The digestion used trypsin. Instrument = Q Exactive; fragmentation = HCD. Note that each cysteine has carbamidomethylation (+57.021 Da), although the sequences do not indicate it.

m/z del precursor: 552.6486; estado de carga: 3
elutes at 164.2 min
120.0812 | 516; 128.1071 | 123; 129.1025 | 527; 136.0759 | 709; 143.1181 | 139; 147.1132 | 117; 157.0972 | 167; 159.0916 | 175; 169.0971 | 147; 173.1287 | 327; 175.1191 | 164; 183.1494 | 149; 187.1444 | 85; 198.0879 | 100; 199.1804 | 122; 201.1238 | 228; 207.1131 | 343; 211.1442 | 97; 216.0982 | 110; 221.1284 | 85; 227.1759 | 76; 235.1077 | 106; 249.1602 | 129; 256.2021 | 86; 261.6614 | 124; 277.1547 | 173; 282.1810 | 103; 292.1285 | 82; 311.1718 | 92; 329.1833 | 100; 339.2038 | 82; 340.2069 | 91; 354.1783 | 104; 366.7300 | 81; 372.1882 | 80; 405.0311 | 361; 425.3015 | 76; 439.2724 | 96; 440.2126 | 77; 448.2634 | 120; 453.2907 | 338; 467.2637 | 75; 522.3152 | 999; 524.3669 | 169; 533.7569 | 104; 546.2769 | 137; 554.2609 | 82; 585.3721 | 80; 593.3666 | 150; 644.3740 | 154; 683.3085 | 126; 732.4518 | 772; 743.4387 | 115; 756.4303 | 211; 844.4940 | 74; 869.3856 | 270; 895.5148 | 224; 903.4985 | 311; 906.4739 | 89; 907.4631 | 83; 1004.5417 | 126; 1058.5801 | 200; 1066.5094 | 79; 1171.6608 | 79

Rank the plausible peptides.
GVNTIIYYPIPIHR
Est. probability: 99%

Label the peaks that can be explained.
y(1) 175.1191 | y(4) 522.3152 | y(4)^2+ 261.6614 | y(6) 732.4518 | y(6)^2+ 366.7300 | y(7) 895.5148 | y(7)^2+ 448.2634 | y(8) 1058.5801 | y(9) 1171.6608 | b(2) 157.0972 | b(4) 372.1882 | b(4)-H2O 354.1783 | b(5)-H2O 467.2637 | b(8)-H2O 906.4739 | b(8)-NH3 907.4631 | a(2) 129.1025 | int(NTI-H2O) 311.1718 | int(NTI) 329.1833 | immonium Y 136.0759

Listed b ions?
b2 and b4.

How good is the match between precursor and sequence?
From the calculated m/z, 552.6471, an error of +2.7 ppm follows.